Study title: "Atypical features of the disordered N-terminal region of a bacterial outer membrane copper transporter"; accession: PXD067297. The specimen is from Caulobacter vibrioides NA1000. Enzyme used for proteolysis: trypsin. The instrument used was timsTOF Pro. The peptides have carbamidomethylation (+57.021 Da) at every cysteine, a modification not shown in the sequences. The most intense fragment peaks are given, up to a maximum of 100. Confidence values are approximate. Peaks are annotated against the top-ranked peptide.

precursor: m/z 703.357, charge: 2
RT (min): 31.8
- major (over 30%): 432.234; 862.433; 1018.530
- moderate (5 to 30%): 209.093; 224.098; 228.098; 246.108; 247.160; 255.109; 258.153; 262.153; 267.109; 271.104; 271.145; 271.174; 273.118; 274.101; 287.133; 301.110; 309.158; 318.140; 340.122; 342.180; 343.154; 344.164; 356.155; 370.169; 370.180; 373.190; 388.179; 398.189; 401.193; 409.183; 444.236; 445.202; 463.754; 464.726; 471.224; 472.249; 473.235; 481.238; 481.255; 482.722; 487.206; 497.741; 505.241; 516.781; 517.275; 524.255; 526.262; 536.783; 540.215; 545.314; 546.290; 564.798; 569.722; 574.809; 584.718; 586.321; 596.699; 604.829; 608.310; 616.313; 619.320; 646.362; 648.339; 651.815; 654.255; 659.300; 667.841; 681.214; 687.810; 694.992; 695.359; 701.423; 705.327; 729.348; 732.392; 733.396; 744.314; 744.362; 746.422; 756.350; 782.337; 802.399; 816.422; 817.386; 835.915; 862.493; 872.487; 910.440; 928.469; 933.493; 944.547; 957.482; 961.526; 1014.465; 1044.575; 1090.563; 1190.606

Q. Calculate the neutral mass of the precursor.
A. 1404.699 Da; that is (m/z − 1.00728) times 2.

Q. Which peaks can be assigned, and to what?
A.
432.234 y3
545.314 y4
646.362 y5
862.433 y7
961.526 y8
481.255 y8^2+
1018.530 y9
667.841 y13^2+
388.179 b5
445.202 b6
659.300 b8
472.249 y8-H2O^2+
536.783 y10-NH3^2+
564.798 y11-H2O^2+
608.310 y12-H2O^2+
370.169 b5-H2O
526.262 b7-H2O
228.098 TSG-H2O internal
246.108 TSG internal
273.118 SGAG internal

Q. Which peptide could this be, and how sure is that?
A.
1. ATSGAGVDTTIWAR (0.99)

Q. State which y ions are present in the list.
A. y3, y4, y5, y7, y8, y9 and y13.

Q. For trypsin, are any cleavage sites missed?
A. There are none.